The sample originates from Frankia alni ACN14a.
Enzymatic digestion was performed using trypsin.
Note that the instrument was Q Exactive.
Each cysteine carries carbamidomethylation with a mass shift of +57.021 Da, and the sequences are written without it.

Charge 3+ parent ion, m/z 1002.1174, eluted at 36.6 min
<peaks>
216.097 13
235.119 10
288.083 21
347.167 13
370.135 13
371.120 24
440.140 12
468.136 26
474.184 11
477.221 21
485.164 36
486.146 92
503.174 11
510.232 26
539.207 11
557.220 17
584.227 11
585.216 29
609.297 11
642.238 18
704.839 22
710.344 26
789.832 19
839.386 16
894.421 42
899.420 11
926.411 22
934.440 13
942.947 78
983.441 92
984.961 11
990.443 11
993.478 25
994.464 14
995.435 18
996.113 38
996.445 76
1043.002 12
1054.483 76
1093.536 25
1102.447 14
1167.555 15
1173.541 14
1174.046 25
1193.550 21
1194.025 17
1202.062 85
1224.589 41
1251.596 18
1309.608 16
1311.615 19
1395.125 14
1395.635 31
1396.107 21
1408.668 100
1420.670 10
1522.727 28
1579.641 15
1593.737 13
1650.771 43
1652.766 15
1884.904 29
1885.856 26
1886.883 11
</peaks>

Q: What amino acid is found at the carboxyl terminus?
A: Arginine (R)

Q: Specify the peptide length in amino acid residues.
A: 30 residues in total.

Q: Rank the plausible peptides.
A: QSGDDVGCTVTPHGANPSGLAGSETVYGDR [99%]

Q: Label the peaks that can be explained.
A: 347.167 (y3), 510.232 (y4), 609.297 (y5), 710.344 (y6), 839.386 (y7), 926.411 (y8), 983.441 (y9), 1054.483 (y10), 1167.555 (y11), 1224.589 (y12), 1311.615 (y13), 1408.668 (y14), 704.839 (y14++), 1522.727 (y15), 1593.737 (y16), 1650.771 (y17), 894.421 (y18++), 1884.904 (y19), 942.947 (y19++), 993.478 (y20++), 1043.002 (y21++), 1093.536 (y22++), 1173.541 (y23++), 1202.062 (y24++), 1251.596 (y25++), 1395.125 (y28++), 216.097 (b2), 503.174 (b5), 934.440 (y19-NH3++), 984.961 (y20-NH3++), 1193.550 (y24-NH3++), 370.135 (b4-H2O), 371.120 (b4-NH3), 485.164 (b5-H2O), 486.146 (b5-NH3), 584.227 (b6-H2O), 585.216 (b6-NH3), 642.238 (b7-NH3), 1102.447 (b11-H2O), 1579.641 (b16-NH3), 789.832 (b16-H2O++), 996.113 (precursor-H2O+++), 996.445 (precursor-NH3+++), 235.119 (int(PH)), 288.083 (int(GDD)), 477.221 (int(PHGAN)), 1174.046 (y23++ M+1), 1395.635 (y28++ M+1)

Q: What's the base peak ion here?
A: The m/z 1408.668 peak is y14, meaning the last 14 residues (PSGLAGSETVYGDR), charge 1+.

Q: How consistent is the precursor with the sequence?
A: Since the calculated m/z is 1002.1161, the error works out to +1.3 ppm.